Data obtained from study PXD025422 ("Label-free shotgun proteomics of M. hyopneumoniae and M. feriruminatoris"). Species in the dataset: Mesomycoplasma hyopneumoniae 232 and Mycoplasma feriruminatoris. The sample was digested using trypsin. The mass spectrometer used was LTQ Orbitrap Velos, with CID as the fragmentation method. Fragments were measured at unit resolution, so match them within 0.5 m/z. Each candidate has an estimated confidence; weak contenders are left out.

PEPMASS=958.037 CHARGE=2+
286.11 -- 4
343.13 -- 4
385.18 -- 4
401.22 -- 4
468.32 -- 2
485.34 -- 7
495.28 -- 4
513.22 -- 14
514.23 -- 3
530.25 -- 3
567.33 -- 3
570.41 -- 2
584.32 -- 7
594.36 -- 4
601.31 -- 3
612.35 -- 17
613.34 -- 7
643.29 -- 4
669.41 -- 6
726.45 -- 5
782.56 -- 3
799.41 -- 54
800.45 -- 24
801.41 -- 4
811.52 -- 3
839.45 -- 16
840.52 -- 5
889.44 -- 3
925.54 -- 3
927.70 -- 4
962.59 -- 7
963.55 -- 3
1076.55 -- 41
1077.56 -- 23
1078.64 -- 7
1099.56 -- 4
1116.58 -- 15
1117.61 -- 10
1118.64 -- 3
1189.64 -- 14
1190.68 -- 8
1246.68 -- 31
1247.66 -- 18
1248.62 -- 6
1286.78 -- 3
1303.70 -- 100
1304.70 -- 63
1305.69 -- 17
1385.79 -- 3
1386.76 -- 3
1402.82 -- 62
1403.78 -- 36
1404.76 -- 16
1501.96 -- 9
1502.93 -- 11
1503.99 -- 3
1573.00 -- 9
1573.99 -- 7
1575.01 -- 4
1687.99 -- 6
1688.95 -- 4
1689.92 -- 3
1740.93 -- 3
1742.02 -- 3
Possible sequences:
1) KVDAVVGGLNYPTAEILR [0.99]
Monoisotopic mass: 1914.0575 Da
Source protein: Phosphate acetyltransferase (pta, Q600E9)
Species: Mesomycoplasma hyopneumoniae
Order not fixed by the main ion series: K1-V2, P12-T13
Assigned peaks: b3+ 343.13 | y3+ 401.22 | a5+ 485.34 | b5-H2O+ 495.28 | b5+ 513.22 | b5+ isotope 514.23 | y4+ 530.25 | b6-H2O+ 594.36 | y5+ 601.31 | b6+ 612.35 | b6+ isotope 613.34 | y12-H2O++ 643.29 | b7+ 669.41 | b8+ 726.45 | y7+ 799.41 | y7+ isotope 800.45 | a9+ 811.52 | b9+ 839.45 | b9+ isotope 840.52 | a10+ 925.54 | y8+ 962.59 | y8+ isotope 963.55 | y9+ 1076.55 | y9+ isotope 1077.56 | b11-NH3+ 1099.56 | b11+ 1116.58 | b11+ isotope 1117.61 | y10+ 1189.64 | y10+ isotope 1190.68 | y11+ 1246.68 | y11+ isotope 1247.66 | y12+ 1303.70 | y12+ isotope 1304.70 | y13+ 1402.82 | y13+ isotope 1403.78 | y14+ 1501.96 | y15+ 1573.00 | y15+ isotope 1573.99 | y16+ 1687.99 | y16+ isotope 1688.95 | b17+ 1740.93 | b17+ isotope 1742.02